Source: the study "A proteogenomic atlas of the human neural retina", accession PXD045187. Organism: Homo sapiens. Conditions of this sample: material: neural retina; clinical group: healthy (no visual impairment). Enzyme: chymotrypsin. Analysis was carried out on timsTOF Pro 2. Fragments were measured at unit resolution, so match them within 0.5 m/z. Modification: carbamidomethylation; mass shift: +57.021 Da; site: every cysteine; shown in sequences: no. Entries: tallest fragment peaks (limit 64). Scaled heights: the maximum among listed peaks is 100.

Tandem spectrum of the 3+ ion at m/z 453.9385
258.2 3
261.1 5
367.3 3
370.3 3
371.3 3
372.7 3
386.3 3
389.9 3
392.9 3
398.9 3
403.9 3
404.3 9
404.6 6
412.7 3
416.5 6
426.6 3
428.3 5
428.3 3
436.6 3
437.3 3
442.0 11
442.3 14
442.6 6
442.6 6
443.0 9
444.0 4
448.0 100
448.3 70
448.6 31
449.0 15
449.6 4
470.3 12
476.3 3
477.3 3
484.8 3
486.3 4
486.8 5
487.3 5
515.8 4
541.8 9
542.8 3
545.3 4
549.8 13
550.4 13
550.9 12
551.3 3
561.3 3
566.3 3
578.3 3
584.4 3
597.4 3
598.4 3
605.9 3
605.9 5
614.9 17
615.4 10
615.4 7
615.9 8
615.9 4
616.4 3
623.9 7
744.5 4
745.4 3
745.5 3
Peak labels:
615.4,y5
744.5,y6 +E
550.4,y9²⁺ +KVK
261.1,b2 +EM
614.9,b10²⁺
470.3,y4-NH3 or b4-H2O
448.0,precursor-H2O³⁺
Candidates, best first: {"EMKVKEKVQKL": "99%"}
Chemical formula: C60H110N16O17S
Monoisotopic mass: 1358.7956 Da
Error: -1.4 ppm
Explained intensity: 30%
Bond coverage: 4 of 10
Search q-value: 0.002
Protein: Septin-7 (SEPTIN7, Q16181)
Protein positions: 362-372
Precursor neutral mass: 1358.794 Da